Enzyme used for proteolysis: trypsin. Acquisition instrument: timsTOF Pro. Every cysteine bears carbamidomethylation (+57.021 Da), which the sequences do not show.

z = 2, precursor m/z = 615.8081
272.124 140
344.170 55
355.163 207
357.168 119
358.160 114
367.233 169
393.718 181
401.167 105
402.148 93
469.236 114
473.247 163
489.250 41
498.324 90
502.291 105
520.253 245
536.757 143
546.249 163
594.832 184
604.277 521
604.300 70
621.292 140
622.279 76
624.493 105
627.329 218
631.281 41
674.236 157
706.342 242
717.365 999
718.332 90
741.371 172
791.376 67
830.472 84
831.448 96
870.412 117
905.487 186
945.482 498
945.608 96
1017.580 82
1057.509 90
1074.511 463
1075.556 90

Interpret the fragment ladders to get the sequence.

A neutral mass of 1229.602 Da follows from the precursor at m/z 615.8081 with charge 2+.

y series from the C-terminal end, starting value H2O + H+ (19.018):
y 489.250: +470.232 = an unread stretch
y 604.277: +115.027 = D
y 717.365: +113.088 = L/I
y 945.482: +228.117 = a gap that fits D + L/I, or E + V (order open)
y 1074.511: +129.029 = E
Subtracting the last y ion from MH+: 156.10 = a gap that fits R, or G + V (order open)

b ions, from the N-terminus, starting at a proton (1.007):
b 401.167: +400.160 = an unread stretch
b 627.329: +226.162 = maybe L/I + L/I
b 870.412: +243.083 = a gap that fits D + Q, or E + N, or G + W (order open)
Gap between the last b ion and the whole peptide (MH+, less water): 342.19 = a gap that fits R + W (order open)

Between the cleavages of b 401.167 and y 945.482, by the precursor mass: 115.03 = D
Between the cleavages of b 401.167 and y 717.365, by the precursor mass: 113.08 = L/I
Between the cleavages of b 870.412 and y 489.250, by the precursor mass: 128.05 = Q

These singly charged ions give only part of the sequence: {156.10}EDLLDQ{342.19}. L is written for L/I.

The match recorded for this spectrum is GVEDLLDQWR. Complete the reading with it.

156.10 = GV (calculated 156.090)
342.19 = WR (calculated 342.180)
The peptide's calculated mass is 1229.604 Da.

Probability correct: 99%
Labelled peaks: y2-17 = 344.170 | int. EDL = 358.160 | b4 = 401.167 | y7^2 = 473.247 | y3 = 489.250 | y4 = 604.277 | b6 = 627.329 | y5 = 717.365 | b8 = 870.412 | y7 = 945.482 | y8-17 = 1057.509 | y8 = 1074.511